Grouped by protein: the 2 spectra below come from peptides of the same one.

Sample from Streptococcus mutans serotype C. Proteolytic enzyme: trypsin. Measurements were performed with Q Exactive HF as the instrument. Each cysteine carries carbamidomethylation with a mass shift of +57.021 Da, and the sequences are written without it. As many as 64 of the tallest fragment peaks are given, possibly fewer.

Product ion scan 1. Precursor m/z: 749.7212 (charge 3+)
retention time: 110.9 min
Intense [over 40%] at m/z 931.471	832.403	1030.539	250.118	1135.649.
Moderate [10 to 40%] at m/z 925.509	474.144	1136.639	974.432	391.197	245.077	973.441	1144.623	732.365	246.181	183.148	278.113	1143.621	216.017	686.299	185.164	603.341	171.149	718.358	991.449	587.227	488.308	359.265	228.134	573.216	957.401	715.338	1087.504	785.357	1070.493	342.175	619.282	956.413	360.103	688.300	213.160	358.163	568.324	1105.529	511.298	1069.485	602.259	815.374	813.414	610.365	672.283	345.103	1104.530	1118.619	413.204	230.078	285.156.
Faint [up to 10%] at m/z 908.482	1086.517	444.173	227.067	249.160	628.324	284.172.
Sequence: NYLNNLGDSLLVVNDDEIVK
ID confidence: 0.99
Fragment ions: 185.164 int(LV-CO), 213.160 int(LV), 228.134 int(LN), 230.078 int(ND), 246.181 y2+, 250.118 a2+, 278.113 b2+, 285.156 int(NLG), 342.175 int(LNN), 345.103 int(NDD), 358.163 int(DEI), 359.265 y3+, 360.103 int(DDE), 391.197 b3+, 444.173 int(VNDD), 474.144 int(NDDE), 488.308 y4+, 602.259 b5-NH3+, 619.282 b5+, 715.338 b6-NH3+, 718.358 y6+, 732.365 b6+, 815.374 y7-NH3+, 832.403 y7+, 931.471 y8+, 973.441 b9-H2O+, 991.449 b9+, 1030.539 y9+, 1086.517 b10-H2O+, 1087.504 b10-NH3+, 1104.530 b10+, 1105.529 b10+ isotope, 1143.621 y10+, 1144.623 y10+ isotope
Further peaks fit a co-eluting peptide: EDYLNAVNALKEQEIMPISDIVLNHK [z=4] - 245.077 b2+, 284.172 y2+, 511.298 y4+, 610.365 y5+, 925.509 y8+, 1135.649 y10+

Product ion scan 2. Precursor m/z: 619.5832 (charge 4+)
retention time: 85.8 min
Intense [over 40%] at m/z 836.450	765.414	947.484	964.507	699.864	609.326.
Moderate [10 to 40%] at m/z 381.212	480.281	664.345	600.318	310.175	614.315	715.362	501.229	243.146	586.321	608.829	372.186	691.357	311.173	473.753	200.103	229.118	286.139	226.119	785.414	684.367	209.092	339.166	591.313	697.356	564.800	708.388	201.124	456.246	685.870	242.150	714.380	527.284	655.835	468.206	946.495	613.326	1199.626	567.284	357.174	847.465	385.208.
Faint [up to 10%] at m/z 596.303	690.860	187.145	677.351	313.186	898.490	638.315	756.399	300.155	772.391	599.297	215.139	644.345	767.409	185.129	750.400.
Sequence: NKEELTGKDLAQALQAGVEVAYK
ID confidence: 0.99
Fragment ions: 185.129 int(LA), 187.145 int(LT-CO), 200.103 int(AQ), 201.124 int(DL-CO), 215.139 int(LT), 226.119 b2-NH3+, 229.118 int(DL), 242.150 int(LQ), 243.146 b2+, 286.139 int(GVE), 300.155 int(DLA), 310.175 y2+, 313.186 int(LAQ), 357.174 int(AGVE), 372.186 b3+, 381.212 y3+, 385.208 int(GVEV), 473.753 y9-H2O++, 480.281 y4+, 501.229 b4+, 564.800 b10++, 586.321 a5+, 591.313 y5-H2O+, 596.303 b5-H2O+, 600.318 b11++, 609.326 y5+, 614.315 b5+, 655.835 b12-NH3++, 664.345 b12++, 690.860 b13-H2O++, 697.356 b6-H2O+, 699.864 b13++, 708.388 y6+, 715.362 b6+, 756.399 b14++, 765.414 y7+, 836.450 y8+, 946.495 y9-H2O+, 947.484 y9-NH3+, 964.507 y9+, 1199.626 b11+

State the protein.
DAK2 domain-containing protein (IGS65_006665, A0AAX1K0X4).

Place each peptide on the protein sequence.
NKEELTGKDLAQALQAGVEVAYK (99-121), NYLNNLGDSLLVVNDDEIVK (268-287).

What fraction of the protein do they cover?
8% of the protein: 43 of 555 residues.